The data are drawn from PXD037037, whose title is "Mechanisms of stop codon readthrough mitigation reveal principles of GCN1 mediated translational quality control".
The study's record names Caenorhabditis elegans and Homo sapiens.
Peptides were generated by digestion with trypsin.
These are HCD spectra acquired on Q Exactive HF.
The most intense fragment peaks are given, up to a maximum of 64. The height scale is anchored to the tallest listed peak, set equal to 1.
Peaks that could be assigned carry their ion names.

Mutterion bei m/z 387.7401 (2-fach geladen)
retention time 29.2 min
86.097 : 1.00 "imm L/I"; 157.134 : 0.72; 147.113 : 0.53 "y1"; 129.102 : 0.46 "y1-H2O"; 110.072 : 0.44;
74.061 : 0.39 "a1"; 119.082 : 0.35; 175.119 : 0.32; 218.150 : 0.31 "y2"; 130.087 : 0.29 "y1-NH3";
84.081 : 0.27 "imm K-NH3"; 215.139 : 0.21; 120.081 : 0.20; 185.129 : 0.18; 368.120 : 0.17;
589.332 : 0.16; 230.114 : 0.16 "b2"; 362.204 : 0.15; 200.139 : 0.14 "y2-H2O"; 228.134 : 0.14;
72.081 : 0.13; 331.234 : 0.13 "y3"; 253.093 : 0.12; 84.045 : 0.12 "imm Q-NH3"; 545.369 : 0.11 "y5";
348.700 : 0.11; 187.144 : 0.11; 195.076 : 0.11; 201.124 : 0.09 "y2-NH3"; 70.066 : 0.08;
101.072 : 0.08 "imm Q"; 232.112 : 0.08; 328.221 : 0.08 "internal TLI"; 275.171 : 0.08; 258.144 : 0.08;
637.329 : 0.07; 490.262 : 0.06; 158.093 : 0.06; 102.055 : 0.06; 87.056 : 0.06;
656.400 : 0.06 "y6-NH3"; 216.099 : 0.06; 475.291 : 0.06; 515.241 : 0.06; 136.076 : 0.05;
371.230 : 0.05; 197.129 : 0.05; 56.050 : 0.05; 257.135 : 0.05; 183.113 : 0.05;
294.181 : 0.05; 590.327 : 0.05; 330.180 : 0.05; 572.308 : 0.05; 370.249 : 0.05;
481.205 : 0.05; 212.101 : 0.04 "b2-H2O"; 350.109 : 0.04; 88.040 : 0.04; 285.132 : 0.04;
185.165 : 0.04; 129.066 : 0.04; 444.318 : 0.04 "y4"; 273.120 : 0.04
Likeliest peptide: TQTLIAK - 99%
Modified residues: none
Theoretical neutral mass: 773.4647 Da
Mass error: +1.2 ppm
Intensity explained: 45%
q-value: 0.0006
From protein: Fatty-acid and retinol-binding protein 1 (far-3, Q19478)
Protein positions: 175-181
Observed mass: 773.466 Da